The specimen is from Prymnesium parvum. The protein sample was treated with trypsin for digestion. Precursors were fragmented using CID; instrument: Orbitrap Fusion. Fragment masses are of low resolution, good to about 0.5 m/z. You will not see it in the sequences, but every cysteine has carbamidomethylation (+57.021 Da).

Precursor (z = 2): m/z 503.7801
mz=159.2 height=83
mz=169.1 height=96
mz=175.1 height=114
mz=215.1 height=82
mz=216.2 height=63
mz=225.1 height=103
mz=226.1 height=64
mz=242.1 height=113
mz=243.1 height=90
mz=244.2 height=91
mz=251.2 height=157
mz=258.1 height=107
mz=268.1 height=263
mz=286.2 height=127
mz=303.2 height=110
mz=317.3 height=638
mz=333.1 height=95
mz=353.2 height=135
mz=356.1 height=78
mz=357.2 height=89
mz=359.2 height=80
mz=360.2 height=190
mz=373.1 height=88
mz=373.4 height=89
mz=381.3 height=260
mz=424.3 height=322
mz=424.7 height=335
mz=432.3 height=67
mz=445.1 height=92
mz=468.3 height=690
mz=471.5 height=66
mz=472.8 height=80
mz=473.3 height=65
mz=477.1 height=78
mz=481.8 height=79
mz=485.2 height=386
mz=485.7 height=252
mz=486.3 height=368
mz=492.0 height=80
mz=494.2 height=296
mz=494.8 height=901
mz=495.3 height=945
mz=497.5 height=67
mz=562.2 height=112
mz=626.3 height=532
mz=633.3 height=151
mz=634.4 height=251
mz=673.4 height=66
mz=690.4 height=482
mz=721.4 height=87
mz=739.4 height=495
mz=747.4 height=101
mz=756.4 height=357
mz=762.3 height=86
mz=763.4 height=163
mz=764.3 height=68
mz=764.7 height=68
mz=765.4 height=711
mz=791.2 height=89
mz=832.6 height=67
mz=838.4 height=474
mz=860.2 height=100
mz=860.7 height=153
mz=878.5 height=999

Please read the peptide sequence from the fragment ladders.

With m/z 503.7801 and charge 2+, the precursor has a neutral mass of 1005.546 Da.

y ions read from the C-terminal end; the starting point is water plus a proton (19.018):
y 317.3: +298.3 = a gap of unknown composition
y 432.3: +115.0 = D
y 634.4: +202.1 = maybe A + M, or D + S, or T + T; order not shown
y 765.4: +131.0 = M
y 878.5: +113.1 = L/I
MH+ minus the last y ion: 128.1 = K/Q

b series, reading in from the N-terminus, initial value a proton (1.007):
b 690.4: +689.4 = a gap of unknown composition
b 747.4: +57.0 = G
MH+ - H2O - last b ion: 241.1 = maybe K/Q + L/I; order not shown

Partial sequence: (K/Q)LM{202.1}DG{241.1}. I and L are not distinguished.

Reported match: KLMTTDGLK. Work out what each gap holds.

- TT: calculated 202.095, observed 202.1
- LK: calculated 241.179, observed 241.1
The whole peptide comes to 1005.553 Da, against 1005.546 measured.

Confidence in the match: 99%
Fragment annotation:
317.3,y3
356.1,b3-NH3
432.3,y4
495.3,precursor-H2O 2+
634.4,y6
673.4,b6-NH3
690.4,b6
747.4,b7
765.4,y7
878.5,y8